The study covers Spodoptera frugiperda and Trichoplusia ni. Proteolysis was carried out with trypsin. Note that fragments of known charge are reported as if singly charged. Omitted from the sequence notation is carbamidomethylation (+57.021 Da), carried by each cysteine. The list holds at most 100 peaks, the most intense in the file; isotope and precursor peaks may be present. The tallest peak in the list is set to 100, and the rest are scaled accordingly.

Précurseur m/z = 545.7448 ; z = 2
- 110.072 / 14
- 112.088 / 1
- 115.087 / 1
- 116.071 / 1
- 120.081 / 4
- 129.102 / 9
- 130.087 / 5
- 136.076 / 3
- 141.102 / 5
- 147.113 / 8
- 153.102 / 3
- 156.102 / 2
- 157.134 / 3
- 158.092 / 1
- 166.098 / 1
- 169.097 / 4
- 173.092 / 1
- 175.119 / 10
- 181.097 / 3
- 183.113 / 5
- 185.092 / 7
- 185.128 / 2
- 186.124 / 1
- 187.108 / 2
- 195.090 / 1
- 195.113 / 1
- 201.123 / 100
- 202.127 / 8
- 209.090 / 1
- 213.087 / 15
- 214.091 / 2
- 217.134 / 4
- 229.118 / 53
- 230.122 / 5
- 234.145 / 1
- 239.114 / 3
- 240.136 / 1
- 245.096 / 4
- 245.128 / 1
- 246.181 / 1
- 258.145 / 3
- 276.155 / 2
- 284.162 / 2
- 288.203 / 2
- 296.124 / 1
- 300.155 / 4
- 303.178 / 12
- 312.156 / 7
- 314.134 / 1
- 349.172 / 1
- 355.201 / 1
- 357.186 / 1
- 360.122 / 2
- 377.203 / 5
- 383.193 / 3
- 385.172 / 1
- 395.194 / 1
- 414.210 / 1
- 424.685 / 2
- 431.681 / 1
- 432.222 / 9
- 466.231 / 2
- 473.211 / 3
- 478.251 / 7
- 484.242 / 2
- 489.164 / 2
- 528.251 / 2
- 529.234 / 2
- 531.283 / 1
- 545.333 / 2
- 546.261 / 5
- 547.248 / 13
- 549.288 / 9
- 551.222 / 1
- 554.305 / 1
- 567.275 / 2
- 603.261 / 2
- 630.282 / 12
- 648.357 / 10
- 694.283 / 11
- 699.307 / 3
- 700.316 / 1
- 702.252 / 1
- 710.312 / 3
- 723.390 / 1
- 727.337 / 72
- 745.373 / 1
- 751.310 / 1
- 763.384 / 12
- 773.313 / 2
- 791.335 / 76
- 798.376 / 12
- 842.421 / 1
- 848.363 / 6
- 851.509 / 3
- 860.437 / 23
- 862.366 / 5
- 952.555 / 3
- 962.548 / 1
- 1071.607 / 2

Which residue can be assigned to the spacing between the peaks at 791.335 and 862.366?
The spacing of 71.031 matches alanine (A), whose residue mass is 71.037.

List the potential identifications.
DLAPM[+15.9949]DEQR
Confidence: secure

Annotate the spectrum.
y1 at 175.119; y2 at 303.178; y3 at 432.222; y5 at 694.283; y6 at 791.335; y7 at 862.366; b2 at 229.118; b3 at 300.155; y1-NH3 at 158.092; y3-H2O at 414.210; y4-H2O at 529.234; y5-CH4SO at 630.282; y6-CH4SO at 727.337; y7-CH4SO at 798.376; a2 at 201.123; internal AP-CO at 141.102; internal LA-CO at 157.134; internal AP at 169.097; internal LA at 185.128; internal PM[+15.9949] at 245.096; internal PM[+15.9949]D at 360.122; internal PM[+15.9949]DE at 489.164; imm R-NH3 at 112.088; a2 13C at 202.127; b2 13C at 230.122

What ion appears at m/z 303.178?
m/z 303.178 is y2: the last 2 residues (QR), charge 1+.